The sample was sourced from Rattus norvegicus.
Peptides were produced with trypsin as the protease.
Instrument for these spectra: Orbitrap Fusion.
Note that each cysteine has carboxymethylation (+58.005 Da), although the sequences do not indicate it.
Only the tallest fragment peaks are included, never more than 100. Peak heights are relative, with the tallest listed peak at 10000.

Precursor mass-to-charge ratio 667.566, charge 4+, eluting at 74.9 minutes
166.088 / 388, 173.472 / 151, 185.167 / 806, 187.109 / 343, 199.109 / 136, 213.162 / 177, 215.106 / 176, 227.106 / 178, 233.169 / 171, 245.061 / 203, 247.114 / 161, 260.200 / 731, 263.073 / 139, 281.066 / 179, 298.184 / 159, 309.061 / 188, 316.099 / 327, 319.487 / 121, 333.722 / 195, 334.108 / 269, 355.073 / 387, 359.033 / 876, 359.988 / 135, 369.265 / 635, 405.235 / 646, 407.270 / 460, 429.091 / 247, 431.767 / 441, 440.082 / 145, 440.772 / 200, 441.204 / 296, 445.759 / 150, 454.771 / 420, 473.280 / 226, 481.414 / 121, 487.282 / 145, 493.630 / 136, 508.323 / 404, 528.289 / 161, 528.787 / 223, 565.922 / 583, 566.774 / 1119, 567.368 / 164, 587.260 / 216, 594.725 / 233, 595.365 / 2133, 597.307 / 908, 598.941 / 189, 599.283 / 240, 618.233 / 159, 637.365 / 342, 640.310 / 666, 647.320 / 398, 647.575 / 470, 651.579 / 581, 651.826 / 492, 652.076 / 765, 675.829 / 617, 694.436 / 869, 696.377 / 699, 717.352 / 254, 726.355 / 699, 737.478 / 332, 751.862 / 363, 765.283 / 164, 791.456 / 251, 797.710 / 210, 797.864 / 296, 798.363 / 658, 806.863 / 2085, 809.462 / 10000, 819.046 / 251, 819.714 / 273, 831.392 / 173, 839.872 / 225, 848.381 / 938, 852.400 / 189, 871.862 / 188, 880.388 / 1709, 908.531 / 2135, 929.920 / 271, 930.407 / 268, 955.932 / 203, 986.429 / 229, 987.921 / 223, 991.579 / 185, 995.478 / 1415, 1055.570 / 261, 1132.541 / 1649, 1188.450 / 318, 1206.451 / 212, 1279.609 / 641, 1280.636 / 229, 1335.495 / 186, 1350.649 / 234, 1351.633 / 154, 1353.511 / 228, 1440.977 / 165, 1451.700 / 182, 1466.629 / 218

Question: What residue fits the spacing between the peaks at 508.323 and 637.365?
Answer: Delta = 129.042; match: glutamate (E) (residue mass 129.043).

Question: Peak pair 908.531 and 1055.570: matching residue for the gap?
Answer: That is a gap of 147.039, so it matches methionine (M) with oxidation (residue mass 147.035).

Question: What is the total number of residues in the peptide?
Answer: 22 residues long.

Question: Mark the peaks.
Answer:
* 185.167 = a(2)
* 187.109 = int. VD-28
* 199.109 = int. PE-28
* 213.162 = b(2)
* 215.106 = int. VD
* 227.106 = int. PE
* 245.061 = int. CT-18
* 247.114 = int. VM(ox)
* 260.200 = y(2)
* 263.073 = int. CT
* 281.066 = int. M(ox)C-28
* 298.184 = b(5)^2+
* 309.061 = int. M(ox)C
* 316.099 = int. CTA-18
* 334.108 = int. CTA
* 369.265 = b(3)
* 405.235 = b(7)^2+
* 407.270 = y(3)
* 441.204 = int. PEVD
* 454.771 = b(8)^2+
* 508.323 = y(4)
* 528.289 = b(9)^2+
* 566.774 = y(9)^2+
* 567.368 = a(5)
* 587.260 = y(14)^3+
* 595.365 = b(5)
* 637.365 = y(5)
* 640.310 = y(10)^2+
* 651.579 = p-64^4+
* 651.826 = p-64^4+ iso1
* 652.076 = p-64^4+ iso2
* 675.829 = y(11)^2+
* 694.436 = b(6)
* 717.352 = y(12)-18^2+
* 726.355 = y(12)^2+
* 791.456 = b(7)-18
* 797.864 = y(13)-18^2+
* 806.863 = y(13)^2+
* 809.462 = b(7)
* 819.046 = y(20)^3+
* 848.381 = y(14)-64^2+
* 871.862 = y(14)-17^2+
* 880.388 = y(14)^2+
* 908.531 = b(8)
* 929.920 = y(15)^2+
* 995.478 = y(8)
* 1055.570 = b(9)
* 1132.541 = y(9)
* 1279.609 = y(10)
* 1350.649 = y(11)
* 1451.700 = y(12)

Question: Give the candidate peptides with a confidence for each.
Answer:
  LVRPEVDVM(ox)CTAFHDNEETFLK, 99%

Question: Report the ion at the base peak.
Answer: The signal at m/z 809.462 corresponds to b(7), namely the first 7 residues (LVRPEVD), charge 1+.

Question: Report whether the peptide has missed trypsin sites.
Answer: Missed cleavages: none.

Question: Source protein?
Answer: Albumin (ALB, P02768, Homo sapiens), residues 139 to 160.